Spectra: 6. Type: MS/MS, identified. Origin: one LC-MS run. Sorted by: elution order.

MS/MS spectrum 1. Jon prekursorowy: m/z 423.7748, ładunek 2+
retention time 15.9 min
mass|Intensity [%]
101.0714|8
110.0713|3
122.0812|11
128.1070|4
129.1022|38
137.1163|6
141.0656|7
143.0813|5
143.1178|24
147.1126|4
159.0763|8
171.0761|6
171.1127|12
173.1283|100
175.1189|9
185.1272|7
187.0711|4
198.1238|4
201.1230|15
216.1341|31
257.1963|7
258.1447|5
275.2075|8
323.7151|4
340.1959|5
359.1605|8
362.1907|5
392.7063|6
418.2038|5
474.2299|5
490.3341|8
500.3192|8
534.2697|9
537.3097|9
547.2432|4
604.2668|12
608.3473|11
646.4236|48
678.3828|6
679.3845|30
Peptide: TVGVSKKK - confident, 98%
Identified fragments: y1 = 147.1126, y2 = 275.2075, y4 = 490.3341, y6 = 646.4236, y6^2 = 323.7151, b2 = 201.1230, b3 = 258.1447, y1-H2O = 129.1022, y2-H2O = 257.1963, a2 = 173.1283

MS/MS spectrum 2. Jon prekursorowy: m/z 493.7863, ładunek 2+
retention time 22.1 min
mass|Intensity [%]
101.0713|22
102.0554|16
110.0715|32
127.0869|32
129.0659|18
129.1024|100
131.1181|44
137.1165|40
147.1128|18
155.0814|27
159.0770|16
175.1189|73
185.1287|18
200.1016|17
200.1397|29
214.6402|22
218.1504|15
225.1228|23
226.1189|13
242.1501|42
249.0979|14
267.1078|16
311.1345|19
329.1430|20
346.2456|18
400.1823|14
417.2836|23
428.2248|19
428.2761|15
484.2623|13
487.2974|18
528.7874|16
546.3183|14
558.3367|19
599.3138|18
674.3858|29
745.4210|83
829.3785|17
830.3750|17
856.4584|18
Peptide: IQAGAEAKAK - confident, 99%
Identified fragments: y1 = 147.1128, y2 = 218.1504, y3 = 346.2456, y4 = 417.2836, y7 = 674.3858, y8 = 745.4210, b2 = 242.1501, y1-H2O = 129.1024, y2-H2O = 200.1397, y9-NH3 = 856.4584, b2-NH3 = 225.1228, internal-AGA = 200.1016, Imm-Q = 101.0713, Imm-E = 102.0554

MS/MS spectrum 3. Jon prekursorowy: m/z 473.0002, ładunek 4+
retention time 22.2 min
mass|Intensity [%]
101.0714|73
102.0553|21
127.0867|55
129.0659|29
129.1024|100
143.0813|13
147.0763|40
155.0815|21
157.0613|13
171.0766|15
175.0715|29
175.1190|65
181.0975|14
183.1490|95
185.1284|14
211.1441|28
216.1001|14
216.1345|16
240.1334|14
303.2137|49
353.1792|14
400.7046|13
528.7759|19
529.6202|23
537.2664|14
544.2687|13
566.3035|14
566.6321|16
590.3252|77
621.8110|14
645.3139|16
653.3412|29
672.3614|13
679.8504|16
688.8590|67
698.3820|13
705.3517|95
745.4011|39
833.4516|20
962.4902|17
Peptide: SSQPLASKQEKDGTEKR - confident, 99%
Identified fragments: y1 = 175.1190, y2 = 303.2137, y5 = 590.3252, y6 = 705.3517, y6^2 = 353.1792, y7 = 833.4516, y8 = 962.4902, y11^2 = 653.3412, y12^2 = 688.8590, y13^2 = 745.4011, y14^3 = 529.6202, b2 = 175.0715, y9-NH3^2 = 537.2664, y12-H2O^2 = 679.8504, b2-H2O = 157.0613, a2 = 147.0763, internal-PL-CO = 183.1490, internal-LA = 185.1284, internal-PL = 211.1441, internal-SK = 216.1345, Imm-Q = 101.0714, Imm-E = 102.0553

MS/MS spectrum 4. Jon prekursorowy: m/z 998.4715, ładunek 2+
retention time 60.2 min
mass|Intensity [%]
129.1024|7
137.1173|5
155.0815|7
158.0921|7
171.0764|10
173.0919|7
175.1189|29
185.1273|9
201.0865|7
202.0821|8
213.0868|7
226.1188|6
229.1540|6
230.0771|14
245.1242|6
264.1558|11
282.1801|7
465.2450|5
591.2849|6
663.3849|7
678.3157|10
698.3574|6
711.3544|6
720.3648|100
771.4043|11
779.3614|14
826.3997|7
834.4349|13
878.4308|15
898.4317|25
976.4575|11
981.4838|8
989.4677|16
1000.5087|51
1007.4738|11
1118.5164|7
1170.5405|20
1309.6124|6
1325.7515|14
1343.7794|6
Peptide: AESGPDLRYEVTSGGGGTSR - fairly confident, 90%
Identified fragments: y1 = 175.1189, y7 = 591.2849, y8 = 678.3157, y9 = 779.3614, y10 = 878.4308, y11 = 1007.4738, y12 = 1170.5405, y14^2 = 720.3648, y18^2 = 898.4317, b2 = 201.0865, b8 = 826.3997, b9 = 989.4677, b10 = 1118.5164, y1-NH3 = 158.0921, y2-NH3 = 245.1242, y13-NH3 = 1309.6124, y14-H2O^2 = 711.3544, a2 = 173.0919, internal-GP = 155.0815, internal-SGG = 202.0821, internal-PD = 213.0868

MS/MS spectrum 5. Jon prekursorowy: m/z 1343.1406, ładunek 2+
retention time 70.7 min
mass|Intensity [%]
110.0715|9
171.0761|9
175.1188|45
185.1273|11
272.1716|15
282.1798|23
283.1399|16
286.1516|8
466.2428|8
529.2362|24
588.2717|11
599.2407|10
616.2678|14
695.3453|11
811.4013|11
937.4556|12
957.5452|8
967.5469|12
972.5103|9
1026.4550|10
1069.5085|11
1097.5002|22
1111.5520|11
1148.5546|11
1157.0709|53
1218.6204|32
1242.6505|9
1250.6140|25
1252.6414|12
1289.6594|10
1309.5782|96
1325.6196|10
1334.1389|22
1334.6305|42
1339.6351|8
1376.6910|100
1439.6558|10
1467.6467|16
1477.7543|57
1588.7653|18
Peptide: [Acetyl]-SGADRSPNAGAAPDSAPGQAAVASAYQR - fairly confident, 90%
Identified fragments: y1 = 175.1188, y3 = 466.2428, y6 = 695.3453, y12 = 1218.6204, y13 = 1289.6594, y14 = 1376.6910, y16 = 1588.7653, y24^2 = 1157.0709, b5 = 529.2362, b6 = 616.2678, b11 = 1026.4550, b12 = 1097.5002, b14 = 1309.5782, b16 = 1467.6467, y2-NH3 = 286.1516, y24-NH3^2 = 1148.5546, b6-NH3 = 599.2407, a6 = 588.2717, a12 = 1069.5085, a16 = 1439.6558, precursor-H2O^2 = 1334.1389, precursor-NH3^2 = 1334.6305, internal-PNA = 283.1399

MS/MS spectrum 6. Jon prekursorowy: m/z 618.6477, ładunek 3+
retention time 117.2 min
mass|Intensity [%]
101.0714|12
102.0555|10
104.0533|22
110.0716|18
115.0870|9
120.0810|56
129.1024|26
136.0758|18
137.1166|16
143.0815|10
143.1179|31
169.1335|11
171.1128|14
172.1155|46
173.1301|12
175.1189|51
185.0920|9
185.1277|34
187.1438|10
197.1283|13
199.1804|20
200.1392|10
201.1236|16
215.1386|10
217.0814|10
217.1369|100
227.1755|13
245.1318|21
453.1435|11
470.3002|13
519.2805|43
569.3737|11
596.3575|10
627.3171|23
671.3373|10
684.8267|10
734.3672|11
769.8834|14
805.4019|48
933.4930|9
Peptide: MIAAVDTDSPREVFFR - fairly confident, 90%
Identified fragments: y1 = 175.1189, y8^2 = 519.2805, y10^2 = 627.3171, y11^2 = 684.8267, y12^2 = 734.3672, y13^2 = 769.8834, y14^2 = 805.4019, b2 = 245.1318, y7-NH3 = 933.4930, a2 = 217.1369, internal-AA-CO = 115.0870, internal-AA = 143.0815, internal-AV-CO = 143.1179, internal-AV = 171.1128, internal-SP = 185.0920, internal-IA = 185.1277, internal-DT = 217.0814, Imm-E = 102.0555, Imm-M = 104.0533, Imm-F = 120.0810

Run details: The sample is from Homo sapiens. Sample conditions: material: breast tumour tissue (FFPE) spiked with super-SILAC mix. Digestion: trypsin. The spectra were recorded with HCD fragmentation.